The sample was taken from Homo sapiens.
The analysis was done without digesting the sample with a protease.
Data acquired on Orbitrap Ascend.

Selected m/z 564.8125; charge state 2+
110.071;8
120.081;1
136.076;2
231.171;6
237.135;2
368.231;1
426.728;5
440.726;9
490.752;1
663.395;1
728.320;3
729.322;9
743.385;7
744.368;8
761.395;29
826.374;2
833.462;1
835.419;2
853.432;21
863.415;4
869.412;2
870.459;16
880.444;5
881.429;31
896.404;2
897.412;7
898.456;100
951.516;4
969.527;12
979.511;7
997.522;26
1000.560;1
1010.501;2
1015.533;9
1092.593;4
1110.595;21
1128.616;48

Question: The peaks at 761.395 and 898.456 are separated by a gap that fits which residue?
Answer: A gap of 137.061 fits histidine (H), residue mass 137.059.

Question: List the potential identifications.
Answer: QTIRFDHVI, very high

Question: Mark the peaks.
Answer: 898.456 [b7]; 1128.616 [precursor]; 881.429 [b7-NH3]; 761.395 [b6]; 997.522 [b8]; 870.459 [a7]; 969.527 [a8]; 440.726 [b7-H2O++]; 110.071 [imm. H]; 744.368 [b6-NH3]; 979.511 [b8-H2O]; 743.385 [b6-H2O]; 231.171 [y2]; 880.444 [b7-H2O]; 237.135 [int. HV]; 368.231 [y3]; 490.752 [b8-NH3++]; 1000.560 [y8]; 120.081 [imm. F]

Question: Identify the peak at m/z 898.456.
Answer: It is b7 at m/z 898.456: the first 7 residues (QTIRFDH), charge 1+.

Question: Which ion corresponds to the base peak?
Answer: The peak at m/z 898.456 is b7: the first 7 residues (QTIRFDH), charge 1+.

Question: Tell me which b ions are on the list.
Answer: b6, b7 and b8.

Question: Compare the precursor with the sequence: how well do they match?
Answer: The error is +1.5 ppm relative to the theoretical m/z of 564.8116.